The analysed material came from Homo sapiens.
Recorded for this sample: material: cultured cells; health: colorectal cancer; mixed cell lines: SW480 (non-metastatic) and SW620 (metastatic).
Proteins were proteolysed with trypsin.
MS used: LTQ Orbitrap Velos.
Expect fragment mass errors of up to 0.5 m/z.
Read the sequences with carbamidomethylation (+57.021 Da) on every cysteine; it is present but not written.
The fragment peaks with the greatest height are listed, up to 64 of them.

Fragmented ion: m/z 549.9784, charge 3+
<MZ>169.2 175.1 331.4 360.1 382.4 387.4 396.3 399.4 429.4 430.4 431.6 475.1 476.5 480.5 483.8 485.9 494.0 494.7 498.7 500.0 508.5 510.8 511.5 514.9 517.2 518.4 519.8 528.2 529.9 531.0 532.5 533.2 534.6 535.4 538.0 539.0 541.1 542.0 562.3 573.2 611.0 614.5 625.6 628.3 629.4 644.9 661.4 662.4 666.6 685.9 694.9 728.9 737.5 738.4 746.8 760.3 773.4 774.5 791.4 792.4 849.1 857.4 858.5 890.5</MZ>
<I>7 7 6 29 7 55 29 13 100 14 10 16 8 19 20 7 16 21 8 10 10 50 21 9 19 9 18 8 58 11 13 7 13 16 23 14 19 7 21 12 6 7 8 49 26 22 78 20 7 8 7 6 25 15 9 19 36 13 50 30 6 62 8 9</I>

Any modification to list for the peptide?
No, none.

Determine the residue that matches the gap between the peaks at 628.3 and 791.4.
It works out to 163.1, which fits tyrosine (Y) (residue mass 163.1).

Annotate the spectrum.
175.1  y1
360.1  y3
396.3  b6 2+
429.4  y8 2+
475.1  y4
494.7  b8 2+
510.8  y9 2+
562.3  y5
625.6  y11 2+
628.3  b5
629.4  b5 13C
644.9  b11 2+
661.4  y6
662.4  y6 13C
737.5  b13 2+ or y13-H2O 2+
760.3  y7
773.4  b6-H2O
774.5  b6-H2O 13C
791.4  b6
792.4  b6 13C
857.4  y8
858.5  y8 13C

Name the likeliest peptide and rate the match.
RLETKYPVVSDGKR
Confidence: 99%

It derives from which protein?
Procollagen-lysine,2-oxoglutarate 5-dioxygenase 1 (PLOD1, Q02809), residues 137 to 150.

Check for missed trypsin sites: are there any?
Missed after R1, K5 and K13; count 3.

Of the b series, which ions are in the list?
b5, b6, b8 and b11.

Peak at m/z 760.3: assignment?
The ion y7 accounts for m/z 760.3: the last 7 residues (VVSDGKR), charge 1+.